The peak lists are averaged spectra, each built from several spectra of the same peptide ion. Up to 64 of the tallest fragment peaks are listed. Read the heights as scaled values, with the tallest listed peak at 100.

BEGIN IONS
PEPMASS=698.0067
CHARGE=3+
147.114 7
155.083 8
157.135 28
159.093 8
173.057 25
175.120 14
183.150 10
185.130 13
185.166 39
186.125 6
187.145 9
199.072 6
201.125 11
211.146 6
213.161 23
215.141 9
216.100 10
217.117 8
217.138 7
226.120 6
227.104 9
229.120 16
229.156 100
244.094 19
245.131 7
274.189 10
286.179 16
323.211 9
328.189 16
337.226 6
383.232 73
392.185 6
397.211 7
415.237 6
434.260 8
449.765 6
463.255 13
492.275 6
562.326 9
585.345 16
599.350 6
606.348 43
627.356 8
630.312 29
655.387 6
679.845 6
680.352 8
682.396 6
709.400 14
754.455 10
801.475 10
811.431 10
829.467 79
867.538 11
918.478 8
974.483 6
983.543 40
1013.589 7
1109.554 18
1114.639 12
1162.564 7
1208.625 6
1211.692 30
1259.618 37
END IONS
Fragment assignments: 175.120 (y1 +R) | 434.260 (y3 +KM) | 974.483 (y7) | 1162.564 (y9 +ST) | 1259.618 (y10 +P) | 630.312 (y10++) | 679.845 (y11++ +V) | 173.057 (b2 +DG) | 244.094 (b3 +A) | 397.211 (y6-H2O++) | 216.100 (a3) | 680.352 (y11++ M+1)
Top candidate: DGAYDLVVPSTYYVDKMR [near certain]
Modifications: none
Formula: C94H142N22O30S
Monoisotopic mass: 2090.9983 Da
Cleavages seen: 8 of 17
Species: Escherichia coli
Order not fixed by the main ion series: D1-G2, Y4-V7, S10-T11, Y12-D15, K16-M17

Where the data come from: The origin of the sample is Escherichia coli. Fragmented using HCD.